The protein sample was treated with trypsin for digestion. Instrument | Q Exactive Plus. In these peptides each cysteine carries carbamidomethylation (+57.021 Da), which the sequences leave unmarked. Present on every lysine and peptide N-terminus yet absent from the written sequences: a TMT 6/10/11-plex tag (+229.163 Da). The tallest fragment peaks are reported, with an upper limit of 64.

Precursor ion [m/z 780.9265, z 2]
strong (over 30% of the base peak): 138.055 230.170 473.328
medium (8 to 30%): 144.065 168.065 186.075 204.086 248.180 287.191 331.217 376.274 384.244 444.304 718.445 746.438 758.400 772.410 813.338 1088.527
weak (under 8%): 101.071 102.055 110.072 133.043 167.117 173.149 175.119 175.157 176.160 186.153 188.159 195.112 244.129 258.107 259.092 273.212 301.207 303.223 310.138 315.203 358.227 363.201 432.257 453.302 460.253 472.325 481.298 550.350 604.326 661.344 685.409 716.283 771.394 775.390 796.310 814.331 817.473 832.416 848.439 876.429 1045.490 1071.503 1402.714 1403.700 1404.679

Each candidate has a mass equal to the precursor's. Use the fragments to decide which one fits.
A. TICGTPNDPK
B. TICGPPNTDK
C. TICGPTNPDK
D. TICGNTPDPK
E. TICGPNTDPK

Answer: D
Count the b and y ions that match: 7 for A, 6 for B, 6 for C, 10 for D and 8 for E.

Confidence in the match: secure, 99%
Peaks accounted for:
y1: 376.27
y2: 473.33
y4: 685.41
b1: 331.22
b2: 444.30
b3: 604.33
b4: 661.34
b5: 775.39
b6: 876.43
b8: 1088.53
b8-NH3: 1071.50
a1: 303.22
p-NH3++: 772.41
internal PDP: 310.14
immonium C(cam): 133.04
tag ion: 230.17